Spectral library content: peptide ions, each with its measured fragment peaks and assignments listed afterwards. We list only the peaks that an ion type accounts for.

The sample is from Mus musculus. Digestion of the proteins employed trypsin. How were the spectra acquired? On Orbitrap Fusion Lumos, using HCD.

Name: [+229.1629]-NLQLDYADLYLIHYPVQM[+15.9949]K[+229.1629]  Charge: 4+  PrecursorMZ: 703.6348
<136.0754, 506> [Y immonium]
<229.1180, 96> [int LD]
<230.1698, 149> [cleaved tag]
<251.1500, 81> [int IH]
<273.1345, 95> [int HY-CO]
<277.1544, 62> [int LY]
<301.1293, 135> [int HY]
<344.2130, 159> [b1]
<350.1346, 69> [int DYA]
<364.2342, 102> [int LIH]
<376.2755, 257> [y1]
<392.1814, 102> [int LDY]
<414.2131, 79> [int IHY]
<429.3026, 60> [a2]
<457.2973, 234> [b2]
<459.3127, 142> [y2-CH4SO]
<505.2656, 64> [int DLYL]
<523.3110, 104> [y2]
<527.2977, 84> [int YLIH]
<557.3607, 56> [a3]
<585.3557, 562> [b3]
<587.3714, 123> [y3-CH4SO]
<651.3690, 64> [y3]
<698.4396, 169> [b4]
<783.4925, 659> [y5-CH4SO]
<796.4403, 62> [b5-NH3]
<813.4667, 999> [b5]
<847.4905, 408> [y5]
<946.5554, 244> [y6-CH4SO]
<948.5369, 65> [a6]
<976.5293, 95> [b6]
<1010.5543, 144> [y6]
<1083.6147, 109> [y7-CH4SO]
<1147.6125, 82> [y7]
<1162.5938, 347> [b8]
Assignment confidence: high, 99%

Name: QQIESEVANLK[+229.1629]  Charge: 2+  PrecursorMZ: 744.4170
<199.0713, 50> [int ES-H2O]
<217.0818, 68> [int ES]
<230.1700, 384> [cleaved tag]
<239.1137, 533> [b2-H2O]
<240.0977, 445> [b2-NH3]
<243.1337, 144> [int IE]
<257.1244, 304> [b2]
<316.1503, 50> [int SEV]
<352.1979, 118> [b3-H2O]
<353.1820, 302> [b3-NH3]
<370.2085, 79> [b3]
<376.2757, 686> [y1]
<481.2405, 156> [b4-H2O]
<482.2245, 104> [b4-NH3]
<489.3597, 390> [y2]
<586.3757, 70> [y3-NH3]
<603.4027, 590> [y3]
<657.4135, 68> [y4-NH3]
<674.4396, 999> [y4]
<697.3154, 104> [b6-H2O]
<735.4120, 111> [p-H2O++]
<773.5079, 553> [y5]
<796.3829, 46> [b7-H2O]
<884.5395, 47> [y6-H2O]
<902.5500, 238> [y6]
<972.5550, 57> [y7-NH3]
<989.5816, 522> [y7]
<1100.6145, 119> [y8-H2O]
<1118.6240, 443> [y8]
<1231.7084, 340> [y9]
Assignment confidence: high, 99%

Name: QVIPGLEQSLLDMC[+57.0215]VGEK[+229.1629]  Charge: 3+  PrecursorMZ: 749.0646
<133.0431, 66> [C(cam) immonium]
<155.0816, 60> [int PG]
<200.1395, 195> [a2]
<210.1239, 53> [b2-H2O]
<228.1344, 217> [b2]
<230.1703, 196> [cleaved tag]
<268.1658, 67> [int IPG]
<323.2082, 56> [b3-H2O]
<341.2187, 114> [b3]
<376.2762, 394> [y1]
<397.2086, 170> [int PGLE]
<495.2928, 43> [b5]
<505.3188, 160> [y2]
<525.2673, 149> [int PGLEQ]
<562.3402, 999> [y3]
<608.3770, 67> [b6]
<612.2991, 84> [int PGLEQS]
<661.4086, 373> [y4]
<737.4194, 52> [b7]
<821.4391, 220> [y5]
<934.4993, 77> [b9-H2O]
<952.4852, 79> [y6]
<1067.5063, 132> [y7]
<1180.5892, 61> [y8]
Assignment confidence: high, 99%

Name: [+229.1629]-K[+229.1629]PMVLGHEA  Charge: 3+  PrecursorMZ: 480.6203
<167.0929, 81> [int GH-CO]
<195.0879, 59> [int GH]
<201.0872, 195> [y2-H2O]
<229.1007, 37> [int PM]
<230.1703, 271> [cleaved tag]
<267.1092, 42> [int HE]
<294.2181, 89> [b1++]
<356.1568, 37> [y3]
<408.2647, 404> [b3++]
<457.7990, 607> [b4++]
<514.3411, 539> [b5++]
<542.8516, 999> [b6++]
<587.4282, 178> [b1]
<815.5211, 68> [b3]
<886.5930, 43> [a4]
<914.5886, 88> [b4]
<1027.6726, 40> [b5]
<1084.6938, 105> [b6]
Assignment confidence: fairly high, 95%